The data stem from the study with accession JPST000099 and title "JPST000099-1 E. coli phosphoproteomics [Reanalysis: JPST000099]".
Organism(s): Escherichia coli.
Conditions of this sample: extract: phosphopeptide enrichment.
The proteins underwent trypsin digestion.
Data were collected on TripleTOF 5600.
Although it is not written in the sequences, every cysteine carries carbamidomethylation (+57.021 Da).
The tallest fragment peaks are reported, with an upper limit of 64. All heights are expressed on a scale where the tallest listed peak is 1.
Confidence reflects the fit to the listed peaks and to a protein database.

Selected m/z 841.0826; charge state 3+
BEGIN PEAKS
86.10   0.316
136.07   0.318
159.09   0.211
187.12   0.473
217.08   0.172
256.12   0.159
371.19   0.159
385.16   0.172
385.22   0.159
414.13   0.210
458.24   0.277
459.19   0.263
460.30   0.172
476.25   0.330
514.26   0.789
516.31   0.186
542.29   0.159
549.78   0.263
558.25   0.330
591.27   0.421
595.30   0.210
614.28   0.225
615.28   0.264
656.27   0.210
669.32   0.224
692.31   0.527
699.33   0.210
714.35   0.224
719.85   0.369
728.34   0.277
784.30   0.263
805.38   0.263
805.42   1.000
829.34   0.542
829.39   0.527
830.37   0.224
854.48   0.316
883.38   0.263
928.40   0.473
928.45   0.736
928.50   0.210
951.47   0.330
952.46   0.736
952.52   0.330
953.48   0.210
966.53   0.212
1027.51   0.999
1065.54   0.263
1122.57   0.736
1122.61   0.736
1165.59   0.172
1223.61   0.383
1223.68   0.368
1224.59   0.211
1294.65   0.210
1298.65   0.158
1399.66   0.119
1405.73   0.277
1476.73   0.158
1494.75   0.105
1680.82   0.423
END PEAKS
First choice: (me2)-WDEVGVDVVAEATGLFLTDETAR (confidence 0.90)
Modifications: dimethylation on the N-terminus | Chemical formula: C112H173N27O39 | Monoisotopic mass: 2520.2384 Da | Share of listed intensity explained: 44% | Bonds covered: 15 of 22 | Organism: Escherichia coli | Measured neutral mass: 2520.226 Da
Peak identities: 86.10 is Imm-L/I; 159.09 is Imm-W; 187.12 is a1; 371.19 is int. VGVD; 458.24 is y4-H2O; 459.19 is b3; 476.25 is y4; 558.25 is b4; 591.27 is y5; 615.28 is b5; 692.31 is y6; 714.35 is b6; 829.39 is b7; 928.45 is b8; 952.46 is y8; 1027.51 is b9; 1065.54 is y9; 1122.57 is y10; 1223.61 is y11; 1294.65 is y12; 1298.65 is b12; 1399.66 is b13; 1476.73 is y14-H2O; 1494.75 is y14